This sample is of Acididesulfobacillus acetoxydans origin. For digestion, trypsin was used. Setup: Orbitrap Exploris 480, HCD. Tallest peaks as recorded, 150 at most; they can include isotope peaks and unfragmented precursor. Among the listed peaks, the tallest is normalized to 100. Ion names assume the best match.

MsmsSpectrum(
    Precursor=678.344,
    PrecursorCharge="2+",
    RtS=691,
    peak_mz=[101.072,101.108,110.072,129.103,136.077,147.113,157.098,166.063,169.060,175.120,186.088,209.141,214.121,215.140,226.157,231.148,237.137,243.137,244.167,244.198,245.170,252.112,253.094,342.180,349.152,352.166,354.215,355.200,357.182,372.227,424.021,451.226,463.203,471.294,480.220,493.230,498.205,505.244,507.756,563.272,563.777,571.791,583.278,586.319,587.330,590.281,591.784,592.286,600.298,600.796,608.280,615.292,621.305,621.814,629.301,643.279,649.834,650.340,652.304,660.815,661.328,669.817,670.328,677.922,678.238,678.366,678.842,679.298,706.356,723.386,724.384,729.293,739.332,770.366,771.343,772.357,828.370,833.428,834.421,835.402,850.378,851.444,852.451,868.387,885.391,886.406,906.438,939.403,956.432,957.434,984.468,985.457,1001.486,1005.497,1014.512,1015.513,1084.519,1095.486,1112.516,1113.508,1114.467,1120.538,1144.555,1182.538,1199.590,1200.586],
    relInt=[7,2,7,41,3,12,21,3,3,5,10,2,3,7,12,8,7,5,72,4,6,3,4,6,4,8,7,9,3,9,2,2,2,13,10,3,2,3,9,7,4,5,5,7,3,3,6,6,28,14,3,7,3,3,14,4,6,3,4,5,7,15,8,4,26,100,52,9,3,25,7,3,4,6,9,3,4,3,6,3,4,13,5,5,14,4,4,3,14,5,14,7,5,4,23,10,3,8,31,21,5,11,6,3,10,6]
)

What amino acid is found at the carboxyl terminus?
Lysine, written K.

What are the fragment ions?
147.11  y1
244.17  y2
372.23  y3
471.29  y4
586.32  y5
723.39  y6
851.44  y7
1014.51  y8
507.76  y8(2+)
571.79  y9(2+)
1199.59  y10
600.30  y10(2+)
649.83  y11(2+)
157.10  b2
214.12  b3
342.18  b4
505.24  b5
770.37  b7
885.39  b8
984.47  b9
1112.52  b10
226.16  y2-18
354.22  y3-18
355.20  y3-17
706.36  y6-17
833.43  y7-18
834.42  y7-17
563.27  y9-17(2+)
591.78  y10-17(2+)
615.29  b6-18
1095.49  b10-17
129.10  a2
1084.52  a10
186.09  int GQ
253.09  int HD
349.15  int GQY
352.17  int HDV
101.07  immonium Q
101.11  immonium K
110.07  immonium H
136.08  immonium Y
245.17  y2 isotope
563.78  y9-17(2+) isotope
592.29  y10-17(2+) isotope
600.80  y10(2+) isotope
650.34  y11(2+) isotope
724.38  y6 isotope
852.45  y7 isotope
1015.51  y8 isotope
1200.59  y10 isotope

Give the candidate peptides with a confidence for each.
GVGQYQHDVQPK
How sure: 99%

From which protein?
Protein tex (DEACI_0626, A0A8S0WX42), residues 477 to 488.

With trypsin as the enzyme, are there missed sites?
Zero missed sites.